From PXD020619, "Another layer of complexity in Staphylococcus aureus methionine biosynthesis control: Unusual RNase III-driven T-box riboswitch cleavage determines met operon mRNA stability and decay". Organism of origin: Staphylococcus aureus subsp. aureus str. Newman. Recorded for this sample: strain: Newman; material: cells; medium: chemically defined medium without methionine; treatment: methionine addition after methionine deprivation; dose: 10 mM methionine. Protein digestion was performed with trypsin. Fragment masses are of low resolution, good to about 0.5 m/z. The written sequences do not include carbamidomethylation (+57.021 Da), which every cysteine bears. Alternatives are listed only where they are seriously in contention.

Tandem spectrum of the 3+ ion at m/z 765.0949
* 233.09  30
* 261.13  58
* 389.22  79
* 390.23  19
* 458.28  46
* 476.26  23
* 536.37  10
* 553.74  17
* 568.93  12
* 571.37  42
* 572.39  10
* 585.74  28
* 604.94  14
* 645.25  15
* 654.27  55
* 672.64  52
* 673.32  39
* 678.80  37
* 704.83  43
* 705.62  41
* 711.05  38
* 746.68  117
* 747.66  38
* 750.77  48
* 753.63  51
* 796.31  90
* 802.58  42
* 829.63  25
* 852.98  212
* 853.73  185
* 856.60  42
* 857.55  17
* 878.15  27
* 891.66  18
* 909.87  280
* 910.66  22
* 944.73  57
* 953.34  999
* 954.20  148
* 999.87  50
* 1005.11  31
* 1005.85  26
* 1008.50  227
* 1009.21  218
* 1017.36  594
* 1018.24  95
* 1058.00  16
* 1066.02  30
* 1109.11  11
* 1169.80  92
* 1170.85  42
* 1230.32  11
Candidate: (+26.02)-YAQSLNVNAHPVIVGPITFVK
Conf.: probable
Mods: an acetaldehyde adduct on the N-terminus; Mass error: -0.1 ppm; Protein: 5-methyltetrahydropteroyltriglutamate--homocysteine methyltransferase (metE, A6QE38); Position in protein: 143-163; Species: Staphylococcus aureus; Order not fixed by the main ion series: Y1-A2, N8-A9, P11-K21
What each peak is: a2 = 233.09, b2 = 261.13, b3 = 389.22, b3 isotope = 390.23, b4-H2O = 458.28, b5-H2O = 571.37, b5-H2O isotope = 572.39, y11++ = 585.74, y12++ = 654.27, y14++ = 746.68, y15++ = 796.31, b7 = 802.58, y16++ = 852.98, y17++ = 909.87, y18++ = 953.34, y19-H2O++ or y19-NH3++ = 1008.50, y19++ = 1017.36, y11 = 1169.80, y11 isotope = 1170.85